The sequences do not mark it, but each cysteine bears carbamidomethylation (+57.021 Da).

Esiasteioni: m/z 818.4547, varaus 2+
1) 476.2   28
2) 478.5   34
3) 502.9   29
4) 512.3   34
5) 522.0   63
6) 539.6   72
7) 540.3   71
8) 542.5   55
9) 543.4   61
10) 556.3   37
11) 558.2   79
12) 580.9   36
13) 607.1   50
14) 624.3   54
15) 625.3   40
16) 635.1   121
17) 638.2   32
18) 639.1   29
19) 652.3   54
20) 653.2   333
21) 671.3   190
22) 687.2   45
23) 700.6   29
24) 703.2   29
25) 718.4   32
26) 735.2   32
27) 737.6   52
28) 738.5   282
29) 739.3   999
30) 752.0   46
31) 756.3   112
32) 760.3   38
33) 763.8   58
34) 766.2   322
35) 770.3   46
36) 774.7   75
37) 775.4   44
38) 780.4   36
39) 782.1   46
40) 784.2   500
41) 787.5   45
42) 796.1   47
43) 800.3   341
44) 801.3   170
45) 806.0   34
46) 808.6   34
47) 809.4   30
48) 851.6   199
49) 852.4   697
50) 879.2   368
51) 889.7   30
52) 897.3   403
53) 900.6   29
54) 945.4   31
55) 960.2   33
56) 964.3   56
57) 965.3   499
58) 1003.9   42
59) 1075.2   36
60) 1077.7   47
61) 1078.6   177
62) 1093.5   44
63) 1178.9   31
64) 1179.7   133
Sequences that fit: {"EDVLTLLLPVMGDSK(+6.02)": "fairly high"}
Mods: a heavy SILAC label on K15; Chemical formula: C66[13C]6H124N16O24S; Monoisotopic mass: 1634.8896 Da; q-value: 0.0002; Protein's organism: Mus musculus; Observed mass: 1634.895 Da; Stretches of unproven order: E1-L4, P9-V10, M11-K15
Peak identities: {"739.3": "y7", "852.4": "y8", "784.2": "b7", "965.3": "y9", "897.3": "b8", "653.2": "b6-H2O", "671.3": "b6", "1078.6": "y10", "1179.7": "y11", "756.3": "a7", "558.2": "b5", "540.3": "b5-H2O", "624.3": "y6-H2O", "1093.5": "b10"}

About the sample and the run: The sample derives from Mus musculus. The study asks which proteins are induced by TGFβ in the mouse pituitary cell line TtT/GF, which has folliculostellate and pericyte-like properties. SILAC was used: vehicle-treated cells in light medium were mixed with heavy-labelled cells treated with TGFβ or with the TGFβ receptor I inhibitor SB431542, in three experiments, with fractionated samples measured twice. Recorded for this sample: strain: TtT/GF; material: cultured cells; silac mix: vehicle (light) and SB431542 TGFβ receptor I inhibitor (heavy); fraction: fraction 1. The proteins had been digested by trypsin. Data were collected on LTQ Orbitrap. MS2 resolution: low (0.5 m/z tolerance).